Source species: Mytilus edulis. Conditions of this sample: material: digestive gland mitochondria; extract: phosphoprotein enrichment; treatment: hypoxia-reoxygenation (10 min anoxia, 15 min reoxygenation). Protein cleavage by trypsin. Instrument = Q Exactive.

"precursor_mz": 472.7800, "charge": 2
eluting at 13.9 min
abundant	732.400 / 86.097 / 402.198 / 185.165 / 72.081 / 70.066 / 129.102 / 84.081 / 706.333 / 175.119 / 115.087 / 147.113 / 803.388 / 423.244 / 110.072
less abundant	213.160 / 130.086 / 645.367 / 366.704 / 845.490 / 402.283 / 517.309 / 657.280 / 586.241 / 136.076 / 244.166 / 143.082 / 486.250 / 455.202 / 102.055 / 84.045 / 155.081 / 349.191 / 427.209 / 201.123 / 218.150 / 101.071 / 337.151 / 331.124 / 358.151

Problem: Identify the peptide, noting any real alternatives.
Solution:
1. VLSQDVKR (confidence 99%)

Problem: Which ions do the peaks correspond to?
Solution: 732.400 (y6) | 86.097 (imm. L/I) | 185.165 (a2) | 72.081 (imm. V) | 84.081 (imm. K-NH3) | 175.119 (y1) | 423.244 (y7++) | 213.160 (b2) | 645.367 (y5) | 366.704 (y6++) | 845.490 (y7) | 402.283 (y3) | 517.309 (y4) | 84.045 (imm. Q-NH3) | 201.123 (internal LS) | 101.071 (imm. Q) | 331.124 (internal SQD)
Probably co-isolated: AAPGYHMAK (2+), giving 143.082 (b2) | 147.113 (y1) | 218.150 (y2) | 349.191 (y3) | 486.250 (y4) | 706.333 (y6) | 803.388 (y7)